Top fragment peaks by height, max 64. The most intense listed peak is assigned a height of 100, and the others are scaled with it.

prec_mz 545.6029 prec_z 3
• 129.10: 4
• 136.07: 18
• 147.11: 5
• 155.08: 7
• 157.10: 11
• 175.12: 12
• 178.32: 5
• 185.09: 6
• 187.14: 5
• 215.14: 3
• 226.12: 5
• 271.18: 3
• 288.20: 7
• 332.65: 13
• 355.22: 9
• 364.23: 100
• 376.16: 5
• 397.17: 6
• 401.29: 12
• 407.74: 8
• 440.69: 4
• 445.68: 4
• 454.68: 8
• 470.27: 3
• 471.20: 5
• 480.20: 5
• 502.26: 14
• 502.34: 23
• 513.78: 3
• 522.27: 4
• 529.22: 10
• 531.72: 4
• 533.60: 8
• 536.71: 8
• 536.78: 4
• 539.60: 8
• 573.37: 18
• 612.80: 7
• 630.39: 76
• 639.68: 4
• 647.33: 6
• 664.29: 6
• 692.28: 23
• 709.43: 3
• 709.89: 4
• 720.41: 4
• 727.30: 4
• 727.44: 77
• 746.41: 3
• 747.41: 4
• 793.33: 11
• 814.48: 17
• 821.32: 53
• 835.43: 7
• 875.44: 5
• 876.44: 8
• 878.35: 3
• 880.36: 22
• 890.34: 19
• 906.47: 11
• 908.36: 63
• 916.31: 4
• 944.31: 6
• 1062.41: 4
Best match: SRGC(nem)YESPGATILR, 99%
Modified residues: N-ethylmaleimide on C4
Share of listed intensity explained: 78%
Bond coverage: 10 of 13
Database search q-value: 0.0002
Measured neutral mass: 1633.787 Da
Order not shown by the fragments: S1-C4
Assignments: 364.23 y7++, 727.44 y7, 630.39 y6, 908.36 b7, 821.32 b6, 692.28 b5, 502.34 y4, 880.36 a7, 890.34 b7-H2O, 136.07 imm Y, 573.37 y5, 814.48 y8, 175.12 y1, 401.29 y3, 157.10 int SP-CO, 793.33 a6, 529.22 b4, 355.22 y7-H2O++, 407.74 y8++, 539.60 precursor-H2O+++, 454.68 b7++, 155.08 int PG, 288.20 y2, 185.09 int SP, 664.29 a5, 226.12 int PGA, 187.14 int TI-CO, 445.68 b7-H2O++, 531.72 b9++, 215.14 int TI, 271.18 y2-NH3, 709.43 y7-H2O

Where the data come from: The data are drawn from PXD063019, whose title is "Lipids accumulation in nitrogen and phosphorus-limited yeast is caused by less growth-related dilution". Species in the dataset: Yarrowia lipolytica and Rhodotorula toruloides. Experimental condition: strain: IFO0880; material: cells; method: label-free data-dependent acquisition, Orbitrap Fusion Lumos. Enzyme used for proteolysis: trypsin. The fragments were produced by HCD.